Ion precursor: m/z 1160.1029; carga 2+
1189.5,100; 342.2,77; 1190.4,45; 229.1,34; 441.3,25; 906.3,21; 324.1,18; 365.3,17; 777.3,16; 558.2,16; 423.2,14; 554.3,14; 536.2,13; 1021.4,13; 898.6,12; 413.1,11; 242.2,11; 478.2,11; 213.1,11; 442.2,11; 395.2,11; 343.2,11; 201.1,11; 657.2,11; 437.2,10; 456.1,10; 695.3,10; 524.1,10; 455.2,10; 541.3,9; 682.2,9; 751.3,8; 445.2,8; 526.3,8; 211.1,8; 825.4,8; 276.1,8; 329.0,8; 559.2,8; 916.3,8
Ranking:
- EVLVLQSFLTPADEGNQLSMK | 0.99
Molecular formula: C102H167N25O34S | Error: +3.6 ppm | Explained intensity: 70% | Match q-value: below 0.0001 | From protein: Uncharacterized protein YxkF (yxkF, P94359) | Position in protein: 46-66 | Taxon: Bacillus subtilis | Neutral mass: 2318.191 Da | Order taken from the database: E1-V2, S7-T10, P11-A12, G15-Q17, S19-K21
Peak identities:
1189.5,100 = y11; 342.2,77 = b3; 1190.4,45 = y11+i; 229.1,34 = b2; 441.3,25 = b4; 906.3,21 = y8; 324.1,18 = b3-H2O; 365.3,17 = y3; 777.3,16 = y7; 558.2,16 = n/a; 423.2,14 = b4-H2O; 554.3,14 = b5; 536.2,13 = b5-H2O; 1021.4,13 = y9; 898.6,12 = b8-H2O; 413.1,11 = n/a; 242.2,11 = n/a; 478.2,11 = y4; 213.1,11 = n/a; 442.2,11 = n/a; 395.2,11 = n/a; 343.2,11 = n/a; 201.1,11 = a2; 657.2,11 = n/a; 437.2,10 = n/a; 456.1,10 = n/a; 695.3,10 = n/a; 524.1,10 = n/a; 455.2,10 = n/a; 541.3,9 = n/a; 682.2,9 = b6; 751.3,8 = b7-H2O; 445.2,8 = n/a; 526.3,8 = a5; 211.1,8 = b2-H2O; 825.4,8 = n/a; 276.1,8 = n/a; 329.0,8 = n/a; 559.2,8 = n/a; 916.3,8 = n/a

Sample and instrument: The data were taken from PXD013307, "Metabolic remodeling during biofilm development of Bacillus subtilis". The sample was sourced from Bacillus subtilis subsp. subtilis NCIB 3610 = ATCC 6051 = DSM 10. Sample details: strain: NCIB 3610; material: pellicle biofilm cells; time: 32 h. Proteins were subjected to digestion with trypsin. Fragmentation | HCD. Fragment m/z values are accurate only to about 0.5.